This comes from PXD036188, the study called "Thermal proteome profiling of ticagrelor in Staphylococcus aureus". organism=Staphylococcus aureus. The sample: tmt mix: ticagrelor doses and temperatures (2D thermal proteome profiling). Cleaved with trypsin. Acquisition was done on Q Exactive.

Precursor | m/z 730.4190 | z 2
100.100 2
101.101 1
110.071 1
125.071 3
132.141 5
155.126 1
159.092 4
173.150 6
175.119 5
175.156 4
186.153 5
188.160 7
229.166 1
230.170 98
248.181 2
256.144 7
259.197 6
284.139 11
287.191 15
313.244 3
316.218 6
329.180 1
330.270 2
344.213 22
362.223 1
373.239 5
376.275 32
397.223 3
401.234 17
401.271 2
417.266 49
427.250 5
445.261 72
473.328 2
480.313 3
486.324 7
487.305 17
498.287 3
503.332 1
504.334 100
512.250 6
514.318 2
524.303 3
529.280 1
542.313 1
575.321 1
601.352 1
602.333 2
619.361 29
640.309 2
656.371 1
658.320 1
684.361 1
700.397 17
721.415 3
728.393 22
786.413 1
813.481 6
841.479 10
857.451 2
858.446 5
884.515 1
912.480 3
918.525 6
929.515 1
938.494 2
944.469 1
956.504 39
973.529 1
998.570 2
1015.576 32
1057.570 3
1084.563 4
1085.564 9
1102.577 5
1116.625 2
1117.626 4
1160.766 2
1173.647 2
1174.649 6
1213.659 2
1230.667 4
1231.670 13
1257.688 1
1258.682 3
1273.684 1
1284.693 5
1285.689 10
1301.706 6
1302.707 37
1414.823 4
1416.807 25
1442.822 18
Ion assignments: immonium W 159.092, whole tag 230.170, int(PW-CO) 256.144, a1 259.197, int(PW) 284.139, b1 287.191, a2 316.218, b2 344.213, y1 376.275, int(PWL) 397.223, a3 417.266, b3-H2O 427.250, b3 445.261, y2-H2O 486.324, y2-NH3 487.305, y2 504.334, int(PWLD) 512.250, a4 514.318, b4-H2O 524.303, b4 542.313, y3-H2O 601.352, y3-NH3 602.333, y3 619.361, int(PWLDQ) 640.309, a5 700.397, p-H2O^2 721.415, b5 728.393, a6 813.481, b6 841.479, y5 918.525, b7-H2O 938.494, b7 956.504, y6 1015.576, b8 1084.563, y7 1116.625, y8 1173.647
Putative peptide: (tmt)-GGTPWLDQK(tmt)
ID confidence: 0.99
Mods: a TMT 6/10/11-plex tag on the N-terminus and a TMT 6/10/11-plex tag on K9; Source protein: Putative peptidyl-prolyl cis-trans isomerase (SAV0954, Q99VD4); Residues: 148-156; Organism: Staphylococcus aureus; Measured neutral mass: 1458.823 Da; Order taken from the database: none